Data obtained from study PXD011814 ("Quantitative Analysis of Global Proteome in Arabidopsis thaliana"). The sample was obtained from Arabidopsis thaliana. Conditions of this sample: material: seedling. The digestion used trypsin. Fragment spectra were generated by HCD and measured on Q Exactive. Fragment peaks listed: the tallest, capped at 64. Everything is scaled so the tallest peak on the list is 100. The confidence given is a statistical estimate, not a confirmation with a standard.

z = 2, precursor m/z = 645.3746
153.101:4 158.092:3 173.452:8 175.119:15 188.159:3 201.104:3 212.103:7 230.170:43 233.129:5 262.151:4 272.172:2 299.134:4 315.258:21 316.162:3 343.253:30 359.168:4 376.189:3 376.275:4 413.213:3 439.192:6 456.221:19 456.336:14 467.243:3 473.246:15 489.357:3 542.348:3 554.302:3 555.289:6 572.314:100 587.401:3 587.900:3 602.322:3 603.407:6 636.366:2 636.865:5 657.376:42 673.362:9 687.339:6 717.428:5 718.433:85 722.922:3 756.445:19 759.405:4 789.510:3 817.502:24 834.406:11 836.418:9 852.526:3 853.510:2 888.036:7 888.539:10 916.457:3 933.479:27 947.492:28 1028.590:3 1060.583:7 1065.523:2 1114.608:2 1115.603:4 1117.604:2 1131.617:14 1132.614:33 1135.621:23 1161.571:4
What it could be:
1) [TMT6plex]-ILFDVPNSR | 0.99
Modifications: a TMT 6/10/11-plex tag on the N-terminus
Precursor mass error: +0.3 ppm
Share of listed intensity explained: 61%
Bond coverage: 8 of 8
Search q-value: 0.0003
Protein: Aspartyl protease AED3 (AED3, O04496)
Measured neutral mass: 1288.735 Da
Order not shown by the fragments: none
Ions assigned: 572.314 [y5] | 718.433 [b4] | 230.170 [tag ion] | 343.253 [b1] | 947.492 [y8] | 817.502 [b5] | 315.258 [a1] | 456.221 [y4-17] | 175.119 [y1] | 473.246 [y4] | 456.336 [b2] | 834.406 [y7] | 212.103 [int. PN] | 687.339 [y6] | 603.407 [b3] | 555.289 [y5-17] | 636.865 [prec-17^2] | 359.168 [y3-17] | 262.151 [y2] | 299.134 [int. PNS] | 158.092 [y1-17] | 1028.590 [b7] | 554.302 [y5-18] | 789.510 [a5] | 376.189 [y3] | 636.366 [prec-18^2]